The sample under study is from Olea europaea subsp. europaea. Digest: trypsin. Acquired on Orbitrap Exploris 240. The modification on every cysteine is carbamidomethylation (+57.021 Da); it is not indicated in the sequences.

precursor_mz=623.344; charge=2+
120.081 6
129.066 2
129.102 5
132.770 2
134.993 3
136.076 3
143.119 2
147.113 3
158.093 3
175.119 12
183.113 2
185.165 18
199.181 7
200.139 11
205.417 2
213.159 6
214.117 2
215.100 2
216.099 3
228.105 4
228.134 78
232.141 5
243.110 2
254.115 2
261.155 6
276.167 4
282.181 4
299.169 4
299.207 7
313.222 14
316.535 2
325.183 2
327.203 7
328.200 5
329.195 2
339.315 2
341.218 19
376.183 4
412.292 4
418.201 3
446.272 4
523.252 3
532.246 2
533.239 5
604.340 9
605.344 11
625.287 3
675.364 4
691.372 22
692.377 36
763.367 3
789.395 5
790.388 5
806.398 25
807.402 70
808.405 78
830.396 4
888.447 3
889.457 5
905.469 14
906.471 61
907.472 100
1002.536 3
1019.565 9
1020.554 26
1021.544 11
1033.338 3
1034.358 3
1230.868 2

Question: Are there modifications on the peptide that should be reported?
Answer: No, none to report.

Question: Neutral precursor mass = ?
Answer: 1244.673 Da, i.e. (m/z − 1.00728) × 2.

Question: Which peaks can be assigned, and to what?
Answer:
ion	m/z
y(1)	175.119
y(2)	276.167
y(4)	446.272
y(6)	604.340
y(7)	691.372
y(8)	806.398
y(9)	905.469
b(3)	228.134
b(4)	341.218
y(1)-NH3	158.093
y(9)-NH3	888.447
a(3)	200.139
a(4)	313.222

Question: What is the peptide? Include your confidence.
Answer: GGIIVDSGTAVTR (almost certain, 99%)

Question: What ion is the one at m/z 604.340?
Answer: m/z 604.340, ion y(6), the last 6 residues (GTAVTR), charge 1+.

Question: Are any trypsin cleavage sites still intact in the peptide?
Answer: Missed cleavages: none.

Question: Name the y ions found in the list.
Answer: y1, y2, y4, y6, y7, y8 and y9.

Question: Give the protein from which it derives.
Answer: ASPARTIC PROTEASE IN GUARD CELL 1 (OLEA9_A066084, A0A8S0UZV4), residues 364 to 376 (other genes whose proteins hold it: 1).